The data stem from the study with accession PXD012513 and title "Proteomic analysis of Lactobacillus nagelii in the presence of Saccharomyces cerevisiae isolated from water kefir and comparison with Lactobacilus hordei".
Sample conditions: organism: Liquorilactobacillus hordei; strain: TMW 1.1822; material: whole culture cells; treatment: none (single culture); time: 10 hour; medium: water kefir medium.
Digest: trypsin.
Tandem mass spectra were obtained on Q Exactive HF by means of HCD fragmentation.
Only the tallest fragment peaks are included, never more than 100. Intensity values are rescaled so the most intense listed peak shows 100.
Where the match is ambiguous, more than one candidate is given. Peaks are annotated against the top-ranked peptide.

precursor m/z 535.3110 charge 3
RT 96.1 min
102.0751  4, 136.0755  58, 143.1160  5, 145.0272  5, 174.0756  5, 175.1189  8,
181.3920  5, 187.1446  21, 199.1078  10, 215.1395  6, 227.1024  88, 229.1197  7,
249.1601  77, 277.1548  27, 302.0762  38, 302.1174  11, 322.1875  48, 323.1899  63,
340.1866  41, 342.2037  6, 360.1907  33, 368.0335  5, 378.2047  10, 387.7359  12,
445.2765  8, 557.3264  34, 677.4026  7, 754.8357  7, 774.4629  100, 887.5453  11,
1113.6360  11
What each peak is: y1+ (175.1189); y6+ (677.4026); y7+ (774.4629); y7++ (387.7359); y8+ (887.5453); y10+ (1113.6360); y10++ (557.3264); b2+ (277.1548); b3+ (378.2047); b3-H2O+ (360.1907); a2+ (249.1601); TL-CO internal (187.1446); PE-CO internal (199.1078); TL internal (215.1395); PE internal (227.1024); LPE internal (340.1866); imm Y (136.0755)
Proposed peptide: LYTLPEIPFGGIKR
ID confidence: moderate, 75%
Also possible: LYTLPELPFGGIKR [very weak, 25%]
Observed mass: 1602.911 Da